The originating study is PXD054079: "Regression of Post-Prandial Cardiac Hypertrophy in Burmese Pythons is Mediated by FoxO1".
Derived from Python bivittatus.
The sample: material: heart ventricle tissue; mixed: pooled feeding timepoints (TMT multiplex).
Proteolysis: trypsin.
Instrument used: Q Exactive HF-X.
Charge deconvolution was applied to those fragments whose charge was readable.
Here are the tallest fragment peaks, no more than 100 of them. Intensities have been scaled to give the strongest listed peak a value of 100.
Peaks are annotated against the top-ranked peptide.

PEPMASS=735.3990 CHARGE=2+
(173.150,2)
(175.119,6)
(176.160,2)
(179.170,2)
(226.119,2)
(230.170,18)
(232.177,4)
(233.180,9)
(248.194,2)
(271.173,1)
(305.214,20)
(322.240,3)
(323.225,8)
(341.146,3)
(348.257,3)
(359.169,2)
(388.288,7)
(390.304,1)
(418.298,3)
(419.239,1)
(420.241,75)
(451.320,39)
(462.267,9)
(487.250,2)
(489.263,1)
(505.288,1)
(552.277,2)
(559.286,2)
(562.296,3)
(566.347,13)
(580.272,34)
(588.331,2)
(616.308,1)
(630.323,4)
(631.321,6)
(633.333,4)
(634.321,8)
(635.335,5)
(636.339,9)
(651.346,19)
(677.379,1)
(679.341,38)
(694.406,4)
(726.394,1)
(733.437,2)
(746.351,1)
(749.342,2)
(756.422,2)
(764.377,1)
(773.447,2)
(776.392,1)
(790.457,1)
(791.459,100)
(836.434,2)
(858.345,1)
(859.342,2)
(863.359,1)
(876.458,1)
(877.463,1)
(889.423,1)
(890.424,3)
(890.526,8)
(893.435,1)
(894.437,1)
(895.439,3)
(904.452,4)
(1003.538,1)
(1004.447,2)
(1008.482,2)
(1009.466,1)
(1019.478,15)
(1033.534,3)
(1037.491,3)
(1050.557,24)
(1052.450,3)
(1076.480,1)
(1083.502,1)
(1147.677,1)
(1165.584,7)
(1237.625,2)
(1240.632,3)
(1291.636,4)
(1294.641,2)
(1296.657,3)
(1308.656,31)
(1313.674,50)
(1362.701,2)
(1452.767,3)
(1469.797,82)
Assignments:
m/z 226.12: int. PQ
m/z 305.21: intact tag
m/z 341.15: int. PQD
m/z 420.24: b1
m/z 451.32: y1
m/z 552.28: a2
m/z 566.35: y2
m/z 580.27: b2
m/z 651.35: a3
m/z 677.38: y3-NH3
m/z 679.34: b3
m/z 694.41: y3
m/z 726.39: precursor-H2O 2+
m/z 773.45: y4-H2O
m/z 776.39: b4
m/z 791.46: y4
m/z 876.46: a5
m/z 877.46: a5 isotope
m/z 890.53: y5
m/z 904.45: b5
m/z 1019.48: b6
m/z 1033.53: y6-NH3
m/z 1050.56: y6
m/z 1469.80: precursor
Potential peptides:
* [+304.2071]-N[+0.9840]C[+57.0215]VPQDK[+304.2071] (high, 99%)
Formula: C50[13C]14H106N12[15N]4O20S; Intensity explained: 64%; Bonds covered: 6 of 6; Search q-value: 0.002; Protein: Sperm acrosome membrane-associated protein 4-like (LOC103054673, A0A9F2R4M6); Protein positions: 65-71